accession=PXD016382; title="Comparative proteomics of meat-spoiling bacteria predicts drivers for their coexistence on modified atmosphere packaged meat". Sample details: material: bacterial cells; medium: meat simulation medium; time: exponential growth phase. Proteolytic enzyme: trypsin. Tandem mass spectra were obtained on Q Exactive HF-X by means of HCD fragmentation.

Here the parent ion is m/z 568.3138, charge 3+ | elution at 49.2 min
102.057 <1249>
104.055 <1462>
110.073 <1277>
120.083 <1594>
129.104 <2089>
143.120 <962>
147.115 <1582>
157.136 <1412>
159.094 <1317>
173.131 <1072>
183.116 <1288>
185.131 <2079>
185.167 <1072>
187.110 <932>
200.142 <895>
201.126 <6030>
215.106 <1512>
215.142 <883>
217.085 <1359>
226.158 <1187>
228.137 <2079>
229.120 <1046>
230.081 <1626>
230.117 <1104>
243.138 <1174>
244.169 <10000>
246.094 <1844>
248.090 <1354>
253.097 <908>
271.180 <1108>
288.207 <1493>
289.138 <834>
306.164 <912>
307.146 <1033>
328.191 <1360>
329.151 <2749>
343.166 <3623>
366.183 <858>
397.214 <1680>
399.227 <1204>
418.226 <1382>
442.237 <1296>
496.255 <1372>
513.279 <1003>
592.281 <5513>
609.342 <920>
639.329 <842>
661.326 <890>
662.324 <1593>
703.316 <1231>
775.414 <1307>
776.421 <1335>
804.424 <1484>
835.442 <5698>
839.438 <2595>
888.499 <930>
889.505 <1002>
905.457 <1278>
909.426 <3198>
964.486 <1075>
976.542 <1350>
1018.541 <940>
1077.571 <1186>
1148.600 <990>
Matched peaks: immonium E 102.057; immonium H 110.073; y1-H2O 129.104; y1 147.115; a2 200.142; y2-H2O 226.158; b2 228.137; y2 244.169; DVL internal 328.191; NDV internal 329.151; b3 343.166; IHD internal 366.183; DVLA internal 399.227; y7^2 418.226; b4 442.237; y4 496.255; PEIHD internal 592.281; y5 609.342; y7 835.442; y8 964.486; y9 1077.571; y10 1148.600
Top hit: INDVLALEPEIHDPK - 0.99
PTMs: none
Molecular formula: C76H123N19O25
Theoretical neutral mass: 1701.8938 Da
Error: +15.1 ppm
Intensity explained: 45%
Bond coverage: 11 of 14
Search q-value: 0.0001
From protein: ABC transporter ATP-binding protein (CNY62_03795, A0A1D2LNX3)
Protein's organism: Brochothrix thermosphacta
Measured neutral mass: 1701.920 Da
Order taken from the database: I1-N2, P9-E10, H12-D13